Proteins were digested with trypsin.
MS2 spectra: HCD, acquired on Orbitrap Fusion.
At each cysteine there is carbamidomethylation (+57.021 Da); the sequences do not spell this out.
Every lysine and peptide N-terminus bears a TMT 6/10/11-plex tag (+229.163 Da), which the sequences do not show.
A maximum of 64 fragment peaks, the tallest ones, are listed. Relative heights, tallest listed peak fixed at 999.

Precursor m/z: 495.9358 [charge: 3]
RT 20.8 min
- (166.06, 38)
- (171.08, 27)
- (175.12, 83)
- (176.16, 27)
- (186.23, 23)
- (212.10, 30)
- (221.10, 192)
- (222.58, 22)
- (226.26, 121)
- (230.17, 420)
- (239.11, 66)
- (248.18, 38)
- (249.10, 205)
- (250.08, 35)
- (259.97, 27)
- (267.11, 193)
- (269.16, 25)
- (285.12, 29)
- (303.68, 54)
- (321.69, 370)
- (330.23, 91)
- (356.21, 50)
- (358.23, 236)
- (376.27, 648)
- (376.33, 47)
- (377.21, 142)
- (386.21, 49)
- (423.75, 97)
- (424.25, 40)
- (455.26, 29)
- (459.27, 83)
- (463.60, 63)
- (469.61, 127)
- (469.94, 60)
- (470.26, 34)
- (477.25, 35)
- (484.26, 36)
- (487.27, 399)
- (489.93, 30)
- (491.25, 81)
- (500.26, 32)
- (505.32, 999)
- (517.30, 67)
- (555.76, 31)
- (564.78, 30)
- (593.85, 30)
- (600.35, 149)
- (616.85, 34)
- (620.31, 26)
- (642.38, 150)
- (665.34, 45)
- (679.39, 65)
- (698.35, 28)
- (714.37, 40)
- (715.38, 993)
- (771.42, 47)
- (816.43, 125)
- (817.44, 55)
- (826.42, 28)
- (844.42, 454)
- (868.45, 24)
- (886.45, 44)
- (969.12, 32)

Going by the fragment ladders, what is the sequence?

For precursor m/z 495.9358 and charge 3+: neutral mass 1484.786 Da.

Stepping through the y ions from the C-terminus, beginning from water plus a proton (19.018):
y1 376.27: +357.25 = K(+229.16)
y2 505.32: +129.05 = E
y3 642.38: +137.06 = H
y4 771.42: +129.04 = E
y5 886.45: +115.03 = D
How far from the last y ion to MH+? 599.34 = a gap that this step does not resolve

b series (read from the N-terminus; start 1.007, a proton):
b1 358.23: +357.22 = Q with the terminal +229.16
b2 487.27: +129.04 = E
b3 600.35: +113.08 = L/I
b4 715.38: +115.03 = D
b5 844.42: +129.04 = E
Final b -> MH+ less water: 623.36 = a gap that this step does not resolve

matched_peptide = QELDEHEK; calculated_mass = 1484.788 Da. These steps cannot tell L from I.

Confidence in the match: 0.99
Interpreted peaks: y1 (376.27), y2 (505.32), y3 (642.38), y3²⁺ (321.69), y4 (771.42), y4²⁺ (386.21), y5 (886.45), y6²⁺ (500.26), b1 (358.23), b2 (487.27), b3 (600.35), b4 (715.38), b5 (844.42), b6²⁺ (491.25), b7²⁺ (555.76), y4-H2O²⁺ (377.21), b4-NH3 (698.35), b5-H2O (826.42), a1 (330.23), a2 (459.27), a5 (816.43), prec-H2O³⁺ (489.93), int EH-CO (239.11), int EH-H2O (249.10), int EH (267.11), intact tag (230.17)